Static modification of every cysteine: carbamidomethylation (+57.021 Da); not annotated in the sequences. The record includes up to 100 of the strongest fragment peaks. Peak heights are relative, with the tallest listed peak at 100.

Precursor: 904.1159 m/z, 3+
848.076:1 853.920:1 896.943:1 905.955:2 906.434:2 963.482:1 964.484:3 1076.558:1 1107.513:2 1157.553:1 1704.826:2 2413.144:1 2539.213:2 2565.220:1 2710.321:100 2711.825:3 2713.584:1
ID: none found
Measured neutral mass: 2709.326 Da

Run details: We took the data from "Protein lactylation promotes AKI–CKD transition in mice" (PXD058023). The sample analysed here came from Mus musculus. Sample details: material: kidney. Proteins were proteolysed with trypsin. Instrument for these spectra: timsTOF Pro. These are deconvoluted peaks, so an ion of higher charge, the precursor included, can appear at its 1+ m/z.